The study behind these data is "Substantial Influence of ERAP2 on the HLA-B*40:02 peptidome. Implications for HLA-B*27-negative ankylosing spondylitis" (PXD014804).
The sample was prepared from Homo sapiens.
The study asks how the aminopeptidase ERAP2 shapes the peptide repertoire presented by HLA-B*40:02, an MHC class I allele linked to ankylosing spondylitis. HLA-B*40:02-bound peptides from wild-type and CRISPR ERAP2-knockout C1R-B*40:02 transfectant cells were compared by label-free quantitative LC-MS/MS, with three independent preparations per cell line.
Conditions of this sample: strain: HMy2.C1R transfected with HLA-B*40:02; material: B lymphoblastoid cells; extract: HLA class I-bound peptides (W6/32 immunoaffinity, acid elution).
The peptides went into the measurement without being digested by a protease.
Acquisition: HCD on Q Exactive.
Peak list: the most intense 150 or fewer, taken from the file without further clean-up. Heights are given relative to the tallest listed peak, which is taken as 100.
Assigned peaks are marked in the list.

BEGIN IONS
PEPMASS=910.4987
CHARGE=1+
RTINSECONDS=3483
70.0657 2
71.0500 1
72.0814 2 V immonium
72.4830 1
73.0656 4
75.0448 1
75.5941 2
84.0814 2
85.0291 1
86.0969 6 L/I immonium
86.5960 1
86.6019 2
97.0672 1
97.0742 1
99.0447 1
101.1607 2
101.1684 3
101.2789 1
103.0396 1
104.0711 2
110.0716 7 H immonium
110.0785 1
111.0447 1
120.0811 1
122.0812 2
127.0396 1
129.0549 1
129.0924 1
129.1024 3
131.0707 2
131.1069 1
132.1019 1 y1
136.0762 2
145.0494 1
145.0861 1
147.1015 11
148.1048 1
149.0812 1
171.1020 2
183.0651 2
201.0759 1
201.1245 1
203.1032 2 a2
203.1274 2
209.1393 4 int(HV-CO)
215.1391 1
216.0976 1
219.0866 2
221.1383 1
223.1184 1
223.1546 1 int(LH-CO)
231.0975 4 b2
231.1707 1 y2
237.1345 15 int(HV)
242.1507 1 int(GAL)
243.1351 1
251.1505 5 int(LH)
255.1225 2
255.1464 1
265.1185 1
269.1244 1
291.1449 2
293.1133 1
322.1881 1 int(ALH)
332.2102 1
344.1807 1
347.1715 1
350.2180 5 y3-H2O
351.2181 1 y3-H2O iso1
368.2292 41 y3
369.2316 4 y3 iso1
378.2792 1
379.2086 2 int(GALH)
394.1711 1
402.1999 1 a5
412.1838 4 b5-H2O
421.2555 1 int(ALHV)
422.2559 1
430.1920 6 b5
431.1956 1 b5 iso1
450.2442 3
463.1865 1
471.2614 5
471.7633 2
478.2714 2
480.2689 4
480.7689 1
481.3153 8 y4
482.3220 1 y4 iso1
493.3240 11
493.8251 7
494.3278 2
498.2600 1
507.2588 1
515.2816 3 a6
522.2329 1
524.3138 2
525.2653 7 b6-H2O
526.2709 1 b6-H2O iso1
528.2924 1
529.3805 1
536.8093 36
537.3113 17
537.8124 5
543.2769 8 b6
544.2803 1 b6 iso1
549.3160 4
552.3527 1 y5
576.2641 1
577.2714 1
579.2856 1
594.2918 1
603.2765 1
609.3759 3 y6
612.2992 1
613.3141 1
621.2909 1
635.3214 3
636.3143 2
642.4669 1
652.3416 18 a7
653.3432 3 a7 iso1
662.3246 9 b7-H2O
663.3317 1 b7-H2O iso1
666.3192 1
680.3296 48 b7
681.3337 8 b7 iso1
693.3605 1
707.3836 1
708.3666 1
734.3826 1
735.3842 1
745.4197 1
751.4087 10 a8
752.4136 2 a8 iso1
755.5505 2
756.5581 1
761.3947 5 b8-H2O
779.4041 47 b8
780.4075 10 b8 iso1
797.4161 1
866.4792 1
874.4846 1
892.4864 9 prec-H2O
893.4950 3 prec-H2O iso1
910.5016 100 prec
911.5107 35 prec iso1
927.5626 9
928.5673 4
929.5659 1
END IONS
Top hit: TEAGALHVL
Match confidence: high
PTMs: none
Molecular formula: C40H67N11O13
Theoretical neutral mass: 909.4920 Da
Intensity explained: 67%
Backbone bonds with an ion: 7 of 8
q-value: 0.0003
From protein: Tyrosine-protein kinase JAK3 (JAK3, P52333)
Observed mass: 909.491 Da
Residues whose order the peaks leave open: T1-E2